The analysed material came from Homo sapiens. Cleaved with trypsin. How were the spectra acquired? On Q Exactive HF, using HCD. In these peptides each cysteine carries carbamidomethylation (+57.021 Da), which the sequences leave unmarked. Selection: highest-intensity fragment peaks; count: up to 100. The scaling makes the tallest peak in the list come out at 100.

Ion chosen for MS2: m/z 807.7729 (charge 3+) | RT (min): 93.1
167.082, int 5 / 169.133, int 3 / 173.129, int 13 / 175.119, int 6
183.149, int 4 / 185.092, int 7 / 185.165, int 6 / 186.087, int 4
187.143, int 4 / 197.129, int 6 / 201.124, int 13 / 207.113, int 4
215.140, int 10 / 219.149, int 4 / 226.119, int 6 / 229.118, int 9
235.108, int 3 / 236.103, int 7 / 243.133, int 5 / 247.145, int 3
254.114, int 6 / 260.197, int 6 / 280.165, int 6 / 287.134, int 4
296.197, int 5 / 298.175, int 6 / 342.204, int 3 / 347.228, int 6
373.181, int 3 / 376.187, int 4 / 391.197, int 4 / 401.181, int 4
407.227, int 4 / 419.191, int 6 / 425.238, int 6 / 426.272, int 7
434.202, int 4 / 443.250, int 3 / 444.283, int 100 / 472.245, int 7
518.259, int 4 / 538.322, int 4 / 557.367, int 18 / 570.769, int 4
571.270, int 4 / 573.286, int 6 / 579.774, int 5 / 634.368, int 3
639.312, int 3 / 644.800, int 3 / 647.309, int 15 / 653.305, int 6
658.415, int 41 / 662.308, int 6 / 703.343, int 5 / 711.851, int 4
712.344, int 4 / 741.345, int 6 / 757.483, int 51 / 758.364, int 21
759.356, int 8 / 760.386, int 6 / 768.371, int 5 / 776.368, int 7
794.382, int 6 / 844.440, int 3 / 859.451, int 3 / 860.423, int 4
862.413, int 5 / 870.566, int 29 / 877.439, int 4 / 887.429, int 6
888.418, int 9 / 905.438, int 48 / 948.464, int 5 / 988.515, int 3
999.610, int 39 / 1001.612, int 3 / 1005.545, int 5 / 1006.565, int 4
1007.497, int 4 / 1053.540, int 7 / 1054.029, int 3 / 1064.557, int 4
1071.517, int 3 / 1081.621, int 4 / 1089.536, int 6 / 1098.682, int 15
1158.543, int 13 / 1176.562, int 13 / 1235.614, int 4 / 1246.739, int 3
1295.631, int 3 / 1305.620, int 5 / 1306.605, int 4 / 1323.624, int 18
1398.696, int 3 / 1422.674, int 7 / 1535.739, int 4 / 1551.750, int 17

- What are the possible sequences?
  KEDVTGQFPSSFVEIVTIPSLK (0.99)

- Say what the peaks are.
  int PS-H2O 167.08
int VT-CO 173.13
int PS 185.09
int GQ 186.09
int TI-CO 187.14
int TI-H2O 197.13
int VT 201.12
int SF-CO 207.11
int TI 215.14
int FV-CO 219.15
int VE 229.12
int SF 235.11
int EI 243.13
int FV 247.15
y2 260.20
int IPS-H2O 280.17
int TGQ 287.13
int IPS 298.18
int VEI 342.20
y3 347.23
int FVE 376.19
int FPSS 419.19
y4-H2O 426.27
int TGQF 434.20
int EIVT 443.25
y4 444.28
b4 472.25
int PSSFV 518.26
y5 557.37
b5 573.29
b11-H2O²⁺ 579.77
int PSSFVE 647.31
b12-H2O²⁺ 653.31
y6 658.42
b12²⁺ 662.31
b13-NH3²⁺ 703.34
b13²⁺ 711.85
b7-NH3 741.35
y7 757.48
b7 758.36
b14²⁺ 776.37
y8 870.57
a8 877.44
b8-H2O 887.43
b8-NH3 888.42
b8 905.44
y9 999.61
b10-H2O 1071.52
b10 1089.54
y10 1098.68
b11-H2O 1158.54
b11 1176.56
a12 1295.63
b12-H2O 1305.62
b12-NH3 1306.61
b12 1323.62
b13 1422.67
b14 1551.75

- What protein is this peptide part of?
  Dynamin-binding protein (DNMBP, Q6XZF7), residues 44 to 65.

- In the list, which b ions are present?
  b4, b5, b7, b8, b10, b11, b12, b13 and b14.

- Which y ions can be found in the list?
  y2, y3, y4, y5, y6, y7, y8, y9 and y10.

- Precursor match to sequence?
  The calculated value is m/z 807.7686, and the resulting error is +5.4 ppm.